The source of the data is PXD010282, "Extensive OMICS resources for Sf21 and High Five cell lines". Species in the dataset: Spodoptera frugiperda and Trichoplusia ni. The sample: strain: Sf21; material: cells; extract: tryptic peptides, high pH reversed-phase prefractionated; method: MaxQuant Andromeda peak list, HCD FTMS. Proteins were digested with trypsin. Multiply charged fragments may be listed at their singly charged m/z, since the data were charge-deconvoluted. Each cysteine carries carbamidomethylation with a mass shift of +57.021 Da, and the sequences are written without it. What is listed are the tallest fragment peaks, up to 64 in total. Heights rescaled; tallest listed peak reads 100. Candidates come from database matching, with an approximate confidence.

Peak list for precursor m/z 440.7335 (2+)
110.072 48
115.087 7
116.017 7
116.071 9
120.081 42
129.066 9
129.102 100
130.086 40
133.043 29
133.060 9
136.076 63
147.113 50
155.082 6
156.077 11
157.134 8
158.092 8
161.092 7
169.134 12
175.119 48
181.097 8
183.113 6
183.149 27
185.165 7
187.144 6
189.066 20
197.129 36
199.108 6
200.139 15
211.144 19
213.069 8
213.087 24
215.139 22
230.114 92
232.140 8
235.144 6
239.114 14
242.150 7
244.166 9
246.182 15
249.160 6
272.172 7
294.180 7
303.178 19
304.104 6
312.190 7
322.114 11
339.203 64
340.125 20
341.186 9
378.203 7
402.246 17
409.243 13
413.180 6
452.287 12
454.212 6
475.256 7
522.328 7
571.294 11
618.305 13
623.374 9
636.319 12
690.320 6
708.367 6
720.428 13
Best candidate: CPTLYVK - firm
Chemical formula: C40H65N9O11S
Monoisotopic mass: 879.4524 Da
Backbone bonds with an ion: 6 of 6
Order taken from the database: none
Interpreted peaks: 147.113 is y1, 246.182 is y2, 409.243 is y3, 522.328 is y4, 623.374 is y5, 312.190 is y5++, 720.428 is y6, 129.102 is y1-H2O, 130.086 is y1-NH3, 454.212 is b4-H2O, 133.043 is a1, 378.203 is int(TLY), 475.256 is int(PTLY), 136.076 is immonium Y